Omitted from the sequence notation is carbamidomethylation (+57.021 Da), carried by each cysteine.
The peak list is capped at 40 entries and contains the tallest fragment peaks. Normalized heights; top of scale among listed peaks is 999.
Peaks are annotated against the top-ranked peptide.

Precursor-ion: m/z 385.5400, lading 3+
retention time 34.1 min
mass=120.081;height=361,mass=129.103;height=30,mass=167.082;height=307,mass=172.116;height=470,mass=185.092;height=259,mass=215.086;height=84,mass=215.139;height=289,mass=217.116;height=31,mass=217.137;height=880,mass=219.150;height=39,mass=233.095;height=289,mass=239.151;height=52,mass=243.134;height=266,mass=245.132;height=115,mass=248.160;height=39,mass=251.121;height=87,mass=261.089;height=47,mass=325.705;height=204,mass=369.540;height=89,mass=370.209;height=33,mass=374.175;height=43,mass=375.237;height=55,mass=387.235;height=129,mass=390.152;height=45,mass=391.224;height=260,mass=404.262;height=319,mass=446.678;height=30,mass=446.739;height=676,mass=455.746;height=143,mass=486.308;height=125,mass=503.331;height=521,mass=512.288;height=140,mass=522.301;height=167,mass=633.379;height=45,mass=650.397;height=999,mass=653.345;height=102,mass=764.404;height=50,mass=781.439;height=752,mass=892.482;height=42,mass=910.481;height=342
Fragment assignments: {"120.081": "immonium F", "129.103": "y1-H2O", "215.139": "IE-CO internal", "217.137": "a2", "233.095": "EM-CO internal", "243.134": "IE internal", "245.132": "b2", "248.160": "y2", "261.089": "EM internal", "325.705": "y5^2+", "374.175": "b3", "387.235": "y3-NH3", "391.224": "y6^2+", "404.262": "y3", "446.739": "y7-H2O^2+", "455.746": "y7^2+", "486.308": "y4-NH3", "503.331": "y4", "512.288": "y8^2+", "633.379": "y5-NH3", "650.397": "y5", "781.439": "y6", "910.481": "y7"}
Peptide matches:
- MIEMFVRTK: firm, 99%
Modified residues: none
Elemental formula: C51H87N13O13S2
Monoisotopic mass: 1153.5988 Da
Intensity explained: 78%
Order not shown by the fragments: T8-K9

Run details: The origin of the sample is Homo sapiens. The digesting enzyme was trypsin. Acquired with HCD fragmentation.